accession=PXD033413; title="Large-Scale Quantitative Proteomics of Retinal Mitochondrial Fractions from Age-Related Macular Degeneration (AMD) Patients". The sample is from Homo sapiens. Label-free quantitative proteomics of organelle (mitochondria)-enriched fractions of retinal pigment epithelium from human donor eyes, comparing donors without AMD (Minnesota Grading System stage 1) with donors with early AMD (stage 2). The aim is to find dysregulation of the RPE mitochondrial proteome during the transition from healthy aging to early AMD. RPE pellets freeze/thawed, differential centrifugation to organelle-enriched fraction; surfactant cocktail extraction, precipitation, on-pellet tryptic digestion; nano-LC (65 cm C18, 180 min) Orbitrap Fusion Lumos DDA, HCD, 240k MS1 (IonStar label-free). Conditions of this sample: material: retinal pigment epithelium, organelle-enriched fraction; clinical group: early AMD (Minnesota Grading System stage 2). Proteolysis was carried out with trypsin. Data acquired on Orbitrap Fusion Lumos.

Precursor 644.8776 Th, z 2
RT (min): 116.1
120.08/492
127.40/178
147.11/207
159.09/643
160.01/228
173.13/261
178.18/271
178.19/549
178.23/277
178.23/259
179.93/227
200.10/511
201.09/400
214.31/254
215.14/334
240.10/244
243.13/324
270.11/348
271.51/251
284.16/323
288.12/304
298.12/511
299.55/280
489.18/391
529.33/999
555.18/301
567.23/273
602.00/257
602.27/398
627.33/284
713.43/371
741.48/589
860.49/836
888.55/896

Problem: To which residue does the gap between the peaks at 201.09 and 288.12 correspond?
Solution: For a gap of 87.03, the match is serine (S), with residue mass 87.03.

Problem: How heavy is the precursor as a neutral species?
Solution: The expression (m/z − 1.00728) × 2 evaluates to 1287.741 Da.

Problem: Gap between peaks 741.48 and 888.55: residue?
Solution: Between the peaks lies a gap of 147.07, matching phenylalanine (F), for which the residue mass is 147.07.

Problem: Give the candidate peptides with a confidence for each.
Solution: EASLFIVPSVVK (prob. 0.99)

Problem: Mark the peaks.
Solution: 147.11 y1, 529.33 y5, 741.48 y7, 888.55 y8, 201.09 b2, 288.12 b3, 270.11 b3-18, 284.16 int(VPS), 120.08 Imm-F